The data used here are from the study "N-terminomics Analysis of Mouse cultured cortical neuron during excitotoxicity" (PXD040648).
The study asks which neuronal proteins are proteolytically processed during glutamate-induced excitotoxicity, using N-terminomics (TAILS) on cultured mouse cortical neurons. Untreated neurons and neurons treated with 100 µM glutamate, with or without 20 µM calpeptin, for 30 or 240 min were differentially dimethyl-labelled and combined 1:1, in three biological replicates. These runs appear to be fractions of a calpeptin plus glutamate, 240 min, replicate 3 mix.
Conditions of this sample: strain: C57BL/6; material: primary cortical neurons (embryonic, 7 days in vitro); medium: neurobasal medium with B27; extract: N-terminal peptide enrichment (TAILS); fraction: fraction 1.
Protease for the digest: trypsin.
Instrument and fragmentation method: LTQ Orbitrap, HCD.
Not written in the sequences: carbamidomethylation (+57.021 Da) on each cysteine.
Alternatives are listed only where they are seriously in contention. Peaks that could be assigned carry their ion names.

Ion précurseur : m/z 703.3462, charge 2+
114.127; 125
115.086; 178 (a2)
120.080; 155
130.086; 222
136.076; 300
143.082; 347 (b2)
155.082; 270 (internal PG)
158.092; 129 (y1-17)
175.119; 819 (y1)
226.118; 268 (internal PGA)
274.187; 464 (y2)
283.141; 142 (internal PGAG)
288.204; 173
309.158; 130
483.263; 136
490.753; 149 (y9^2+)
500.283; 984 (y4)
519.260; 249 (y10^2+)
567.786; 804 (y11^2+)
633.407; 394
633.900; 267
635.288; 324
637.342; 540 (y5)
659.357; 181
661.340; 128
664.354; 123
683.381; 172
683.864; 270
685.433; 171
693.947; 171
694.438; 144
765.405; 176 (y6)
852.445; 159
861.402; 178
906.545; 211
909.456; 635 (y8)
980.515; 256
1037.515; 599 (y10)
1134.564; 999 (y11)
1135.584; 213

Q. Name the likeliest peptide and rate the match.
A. AAEPGAGSQHPEVR
Match confidence: 99%

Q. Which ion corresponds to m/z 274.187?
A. That peak, m/z 274.187, is y2: the last 2 residues (VR), charge 1+.

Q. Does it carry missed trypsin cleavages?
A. No, none.

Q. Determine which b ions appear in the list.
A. b2.